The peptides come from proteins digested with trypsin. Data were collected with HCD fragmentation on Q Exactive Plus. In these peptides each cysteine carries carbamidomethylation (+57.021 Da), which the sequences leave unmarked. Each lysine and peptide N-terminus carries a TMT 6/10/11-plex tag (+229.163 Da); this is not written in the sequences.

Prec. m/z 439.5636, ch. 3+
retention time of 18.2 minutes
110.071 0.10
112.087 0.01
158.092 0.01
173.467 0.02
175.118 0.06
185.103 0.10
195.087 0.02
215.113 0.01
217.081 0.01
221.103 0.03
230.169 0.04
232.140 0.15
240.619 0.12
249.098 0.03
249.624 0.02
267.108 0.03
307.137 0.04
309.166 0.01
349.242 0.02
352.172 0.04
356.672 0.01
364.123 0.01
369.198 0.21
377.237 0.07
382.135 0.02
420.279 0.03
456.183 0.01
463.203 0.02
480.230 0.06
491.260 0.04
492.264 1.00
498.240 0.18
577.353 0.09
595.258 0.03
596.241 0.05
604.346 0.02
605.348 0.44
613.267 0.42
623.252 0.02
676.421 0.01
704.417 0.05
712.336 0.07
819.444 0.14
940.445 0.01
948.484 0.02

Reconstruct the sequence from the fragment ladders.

The 3+ precursor ion, m/z 439.5636, has neutral mass 1315.669 Da.

y fragments, read from the C-terminus, starting with one water and one proton (19.018):
y1 175.118: +156.100 = R
y2 232.140: +57.022 = G
y3 369.198: +137.058 = H
y4 498.240: +129.042 = E
y5 613.267: +115.027 = D
y6 712.336: +99.069 = V
y8 940.445: +228.109 = a gap that could be D + L/I, or E + V, or M + P
From the last y ion to the whole peptide (MH+): 376.23 = F with the terminal +229.16

From a start of one proton (1.007), the b ions read from the N-terminal end:
b1 377.237: +376.230 = F with the terminal +229.16
b2 492.264: +115.027 = D
b3 605.348: +113.084 = L/I
b4 704.417: +99.069 = V
b5 819.444: +115.027 = D
b6 948.484: +129.040 = E
Spacing between the final b ion and MH+ minus water: 350.18 = a gap (residues unknown)

For the matched peptide, FDLVDEHGR, the calculated mass is 1315.672 Da. Telling L from I takes more than these masses.

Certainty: 99%
Identified fragments: 175.118 y1; 232.140 y2; 369.198 y3; 185.103 y3++; 498.240 y4; 249.624 y4++; 613.267 y5; 307.137 y5++; 712.336 y6; 356.672 y6++; 940.445 y8; 377.237 b1; 492.264 b2; 605.348 b3; 704.417 b4; 819.444 b5; 948.484 b6; 158.092 y1-NH3; 215.113 y2-NH3; 352.172 y3-NH3; 480.230 y4-H2O; 240.619 y4-H2O++; 595.258 y5-H2O; 596.241 y5-NH3; 349.242 a1; 577.353 a3; 676.421 a4; 195.087 internal HG; 249.098 internal EH-H2O; 267.108 internal EH; 364.123 internal DEH-H2O; 382.135 internal DEH; 110.071 Imm-H; 112.087 Imm-R-NH3; 230.169 intact tag